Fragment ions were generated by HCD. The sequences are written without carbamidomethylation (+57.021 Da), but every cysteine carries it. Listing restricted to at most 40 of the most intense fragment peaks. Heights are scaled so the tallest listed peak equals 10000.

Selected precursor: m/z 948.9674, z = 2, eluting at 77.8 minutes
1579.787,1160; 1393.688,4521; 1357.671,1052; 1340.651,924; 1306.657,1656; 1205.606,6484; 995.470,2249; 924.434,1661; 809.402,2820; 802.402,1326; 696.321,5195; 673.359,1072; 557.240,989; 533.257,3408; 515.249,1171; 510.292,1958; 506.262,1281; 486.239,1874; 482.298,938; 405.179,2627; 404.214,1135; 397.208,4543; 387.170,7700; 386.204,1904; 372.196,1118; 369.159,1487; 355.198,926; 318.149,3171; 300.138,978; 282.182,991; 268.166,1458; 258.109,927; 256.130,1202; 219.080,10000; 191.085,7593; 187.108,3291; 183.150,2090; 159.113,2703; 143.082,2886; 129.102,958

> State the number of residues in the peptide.
Length: 17 residues.

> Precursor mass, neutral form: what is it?
1895.920 Da, found by subtracting 1.00728 from the m/z and multiplying the difference by 2.

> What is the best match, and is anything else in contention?
SMVSVSTPIADIYEQEK
Match confidence: 99%

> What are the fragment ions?
y3+ at 404.214, y4+ at 533.257, y5+ at 696.321, y6+ at 809.402, y7+ at 924.434, y8+ at 995.470, y10+ at 1205.606, y11+ at 1306.657, y12+ at 1393.688, y14+ at 1579.787, b2+ at 219.080, b3+ at 318.149, b4+ at 405.179, y1-H2O+ at 129.102, y3-H2O+ at 386.204, y4-H2O+ at 515.249, b3-H2O+ at 300.138, b4-H2O+ at 387.170, b5-H2O+ at 486.239, a2+ at 191.085, VS-CO internal at 159.113, VS internal at 187.108, EQ internal at 258.109, PIA internal at 282.182, PIAD internal at 397.208, PIADI internal at 510.292, PIADIY internal at 673.359

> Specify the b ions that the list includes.
b2, b3 and b4.

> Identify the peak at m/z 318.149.
The peak at m/z 318.149 is b3+: the first 3 residues (SMV), charge 1+.